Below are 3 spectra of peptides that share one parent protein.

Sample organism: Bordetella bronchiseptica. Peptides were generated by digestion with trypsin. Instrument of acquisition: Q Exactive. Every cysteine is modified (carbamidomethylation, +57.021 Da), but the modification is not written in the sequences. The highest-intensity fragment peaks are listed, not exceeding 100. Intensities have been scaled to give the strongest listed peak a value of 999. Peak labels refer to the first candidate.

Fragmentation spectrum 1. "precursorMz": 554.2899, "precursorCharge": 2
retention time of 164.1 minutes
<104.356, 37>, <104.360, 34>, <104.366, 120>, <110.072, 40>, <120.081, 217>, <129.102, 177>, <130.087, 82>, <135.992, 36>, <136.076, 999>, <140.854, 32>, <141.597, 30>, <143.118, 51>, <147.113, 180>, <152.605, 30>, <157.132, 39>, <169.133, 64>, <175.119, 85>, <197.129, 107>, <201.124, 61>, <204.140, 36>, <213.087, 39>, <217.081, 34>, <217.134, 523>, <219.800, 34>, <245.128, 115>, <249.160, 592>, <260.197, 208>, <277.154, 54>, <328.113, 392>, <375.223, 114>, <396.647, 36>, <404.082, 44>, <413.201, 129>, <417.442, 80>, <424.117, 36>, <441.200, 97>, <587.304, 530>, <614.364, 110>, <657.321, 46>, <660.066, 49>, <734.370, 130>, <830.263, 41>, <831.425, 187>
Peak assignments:
m/z 147.113: y1 +K
m/z 260.197: y2 +L
m/z 375.223: y3 +D
m/z 587.304: y5 +PD
m/z 734.370: y6 +F
m/z 831.425: y7 +P
m/z 277.154: b2 +YI
m/z 129.102: y1-H2O
m/z 130.087: y1-NH3
m/z 249.160: a2
m/z 213.087: internal PD
m/z 217.134: internal PF-CO
m/z 245.128: internal PF
m/z 328.113: internal PDD
m/z 441.200: internal PDDL
m/z 120.081: immonium F
m/z 136.076: immonium Y
Call: YIPFPDDLK
Reliability: almost certain

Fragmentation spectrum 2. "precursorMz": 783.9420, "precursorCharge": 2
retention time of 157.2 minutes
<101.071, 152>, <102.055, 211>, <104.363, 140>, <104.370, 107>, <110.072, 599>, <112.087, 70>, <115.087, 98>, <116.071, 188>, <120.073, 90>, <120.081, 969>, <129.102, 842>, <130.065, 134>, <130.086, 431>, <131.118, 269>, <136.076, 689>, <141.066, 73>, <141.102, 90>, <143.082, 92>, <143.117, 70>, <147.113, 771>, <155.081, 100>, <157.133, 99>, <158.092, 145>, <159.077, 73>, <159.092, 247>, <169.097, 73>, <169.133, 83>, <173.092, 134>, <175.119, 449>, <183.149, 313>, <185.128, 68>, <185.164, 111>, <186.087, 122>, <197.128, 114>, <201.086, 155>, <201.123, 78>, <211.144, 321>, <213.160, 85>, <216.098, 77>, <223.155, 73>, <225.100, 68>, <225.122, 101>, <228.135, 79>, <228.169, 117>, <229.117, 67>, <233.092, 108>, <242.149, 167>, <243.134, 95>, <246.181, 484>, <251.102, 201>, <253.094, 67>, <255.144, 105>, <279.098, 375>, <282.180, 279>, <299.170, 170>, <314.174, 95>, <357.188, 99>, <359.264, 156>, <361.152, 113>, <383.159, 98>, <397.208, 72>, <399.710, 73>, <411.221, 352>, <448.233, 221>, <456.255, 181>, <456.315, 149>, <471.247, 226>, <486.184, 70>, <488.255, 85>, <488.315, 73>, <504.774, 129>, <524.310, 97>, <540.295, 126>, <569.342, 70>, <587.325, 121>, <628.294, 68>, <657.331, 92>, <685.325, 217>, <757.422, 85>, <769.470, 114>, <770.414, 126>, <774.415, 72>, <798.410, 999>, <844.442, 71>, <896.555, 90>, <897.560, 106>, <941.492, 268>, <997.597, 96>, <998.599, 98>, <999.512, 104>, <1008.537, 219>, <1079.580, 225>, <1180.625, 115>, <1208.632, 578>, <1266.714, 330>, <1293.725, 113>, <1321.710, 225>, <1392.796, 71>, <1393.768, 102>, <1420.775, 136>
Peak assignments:
m/z 147.113: y1 +K
m/z 246.181: y2 +V
m/z 359.264: y3 +L
m/z 769.470: y7
m/z 201.086: b2 +AE
m/z 357.188: b3 +R
m/z 685.325: b7
m/z 798.410: b8 +L
m/z 399.710: b8++
m/z 448.233: b9++ +P
m/z 1008.537: b10 +L
m/z 504.774: b10++
m/z 1079.580: b11 +A
m/z 540.295: b11++
m/z 1208.632: b12 +E
m/z 1321.710: b13 +L
m/z 1420.775: b14 +V
m/z 129.102: y1-H2O
m/z 130.086: y1-NH3
m/z 228.169: y2-H2O
m/z 173.092: a2
m/z 657.331: a7
m/z 770.414: a8
m/z 1180.625: a12
m/z 282.180: internal ALP
m/z 411.221: internal PLAE
m/z 524.310: internal PLAEL
m/z 102.055: immonium E
m/z 112.087: immonium R-NH3
Call: AERGEAALPLAELVK
Reliability: almost certain
Probably co-isolated: LQGAVSSEQGKPLADIAVVAGANR (3+), giving y1 175.119, b2 242.149, b3 299.170, y5 488.255, y6 587.325, y13 1266.714

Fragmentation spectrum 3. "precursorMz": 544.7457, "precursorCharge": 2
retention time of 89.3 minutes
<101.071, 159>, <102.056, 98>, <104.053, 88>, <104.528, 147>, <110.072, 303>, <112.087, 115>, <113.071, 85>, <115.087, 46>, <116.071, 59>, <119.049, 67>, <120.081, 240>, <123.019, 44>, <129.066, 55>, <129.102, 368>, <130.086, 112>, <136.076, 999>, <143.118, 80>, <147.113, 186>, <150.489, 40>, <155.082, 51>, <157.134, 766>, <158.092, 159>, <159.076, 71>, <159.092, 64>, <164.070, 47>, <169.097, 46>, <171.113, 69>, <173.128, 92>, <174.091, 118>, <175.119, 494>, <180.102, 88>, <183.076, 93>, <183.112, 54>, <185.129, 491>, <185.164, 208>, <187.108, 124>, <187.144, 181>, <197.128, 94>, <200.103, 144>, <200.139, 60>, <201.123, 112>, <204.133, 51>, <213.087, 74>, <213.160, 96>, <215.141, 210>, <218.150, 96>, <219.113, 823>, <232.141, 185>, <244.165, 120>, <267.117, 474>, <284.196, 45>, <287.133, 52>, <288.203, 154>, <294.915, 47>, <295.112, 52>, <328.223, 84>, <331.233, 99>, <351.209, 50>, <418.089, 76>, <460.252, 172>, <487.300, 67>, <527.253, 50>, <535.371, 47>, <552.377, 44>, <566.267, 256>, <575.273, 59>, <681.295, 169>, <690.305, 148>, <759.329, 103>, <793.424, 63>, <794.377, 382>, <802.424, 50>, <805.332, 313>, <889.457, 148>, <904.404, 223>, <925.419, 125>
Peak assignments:
m/z 175.119: y1 +R
m/z 566.267: y4 +NNY
m/z 681.295: y5 +D
m/z 794.377: y6 +L
m/z 925.419: y7 +M
m/z 295.112: b2 +YM
m/z 158.092: y1-NH3
m/z 267.117: a2
m/z 104.053: immonium M
m/z 112.087: immonium R-NH3
m/z 136.076: immonium Y
Call: YMLDNNYR
Reliability: almost certain

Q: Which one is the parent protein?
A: ADP-L-glycero-D-manno-heptose-6-epimerase (hldD, Q7WGU9).

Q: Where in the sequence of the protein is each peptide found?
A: YMLDNNYR (87-94), AERGEAALPLAELVK (260-274), YIPFPDDLK (280-288).

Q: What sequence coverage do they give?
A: They cover 32 of 329 residues (10%).